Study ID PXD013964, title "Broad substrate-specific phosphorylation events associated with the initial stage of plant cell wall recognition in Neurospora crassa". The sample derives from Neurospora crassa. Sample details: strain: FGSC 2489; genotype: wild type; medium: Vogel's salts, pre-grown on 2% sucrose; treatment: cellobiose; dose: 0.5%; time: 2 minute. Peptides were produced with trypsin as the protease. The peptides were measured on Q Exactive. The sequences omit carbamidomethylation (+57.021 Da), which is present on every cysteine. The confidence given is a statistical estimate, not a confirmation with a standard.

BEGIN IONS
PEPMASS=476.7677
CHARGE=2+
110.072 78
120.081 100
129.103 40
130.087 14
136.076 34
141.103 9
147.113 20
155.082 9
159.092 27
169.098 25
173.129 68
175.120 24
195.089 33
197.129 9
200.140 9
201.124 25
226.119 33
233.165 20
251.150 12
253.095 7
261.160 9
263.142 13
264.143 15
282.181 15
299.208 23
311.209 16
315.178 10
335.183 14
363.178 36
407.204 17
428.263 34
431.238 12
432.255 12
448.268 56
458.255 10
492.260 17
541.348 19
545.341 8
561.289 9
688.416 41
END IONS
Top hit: SIFIIGM(+15.99)R (90%)
Theoretical neutral mass: 951.5212 Da; Precursor error: -0.3 ppm; Intensity explained: 35%; Bond coverage: 3 of 7; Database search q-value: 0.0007; Protein: Pentafunctional AROM polypeptide (aro-1, Q8X071); Position in protein: 859-866; Organism: Neurospora crassa; Neutral mass: 951.521 Da; Stretches of unproven order: S1-I2, F3-I4, I5-M7
Ion assignments: 120.08 (immonium F); 173.13 (a2); 688.42 (y6-64); 428.26 (y4-64); 201.12 (b2); 175.12 (y1); 541.35 (y5-64); 492.26 (y4); 315.18 (y3-64)